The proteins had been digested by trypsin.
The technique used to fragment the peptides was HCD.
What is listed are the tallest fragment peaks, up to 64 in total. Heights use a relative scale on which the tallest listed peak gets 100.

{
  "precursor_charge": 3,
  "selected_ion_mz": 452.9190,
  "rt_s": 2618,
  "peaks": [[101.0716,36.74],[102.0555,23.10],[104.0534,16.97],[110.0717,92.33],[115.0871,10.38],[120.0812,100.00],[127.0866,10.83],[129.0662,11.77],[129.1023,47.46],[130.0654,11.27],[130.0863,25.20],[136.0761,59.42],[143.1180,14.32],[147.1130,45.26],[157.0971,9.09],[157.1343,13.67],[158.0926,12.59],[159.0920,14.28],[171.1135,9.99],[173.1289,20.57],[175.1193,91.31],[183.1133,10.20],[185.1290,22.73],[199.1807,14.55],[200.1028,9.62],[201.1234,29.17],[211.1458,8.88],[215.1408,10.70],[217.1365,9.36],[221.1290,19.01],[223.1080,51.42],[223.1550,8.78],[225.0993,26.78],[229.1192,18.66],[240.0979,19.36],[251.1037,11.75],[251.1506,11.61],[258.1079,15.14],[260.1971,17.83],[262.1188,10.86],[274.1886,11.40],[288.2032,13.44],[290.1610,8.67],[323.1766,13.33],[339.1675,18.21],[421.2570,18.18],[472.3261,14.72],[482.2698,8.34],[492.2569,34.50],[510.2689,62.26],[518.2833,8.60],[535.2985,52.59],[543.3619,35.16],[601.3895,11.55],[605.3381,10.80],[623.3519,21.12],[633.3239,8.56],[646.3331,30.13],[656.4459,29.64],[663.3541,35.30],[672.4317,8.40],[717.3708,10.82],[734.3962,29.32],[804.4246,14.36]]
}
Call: HSLTALAQNFVR, probability 99%
Precursor error: +3.1 ppm | Explained intensity: 54% | Bonds covered: 8 of 11 | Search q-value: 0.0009 | Measured neutral mass: 1355.735 Da | Residues the ladder does not order: H1-S2, L3-A5
Peak labels:
- 101.0716: Imm-Q
- 110.0717: Imm-H
- 120.0812: Imm-F
- 157.1343: internal AL-CO
- 158.0926: y1-NH3
- 173.1289: internal SL-CO
- 175.1193: y1
- 183.1133: internal SL-H2O
- 185.1290: internal AL
- 200.1028: internal AQ
- 201.1234: internal SL
- 215.1408: internal LT
- 225.0993: b2
- 262.1188: internal NF
- 274.1886: y2
- 421.2570: y3
- 482.2698: a5
- 492.2569: b5-H2O
- 510.2689: b5
- 535.2985: y4
- 605.3381: b6-H2O
- 623.3519: b6
- 646.3331: y5-NH3
- 663.3541: y5
- 717.3708: y6-NH3
- 734.3962: y6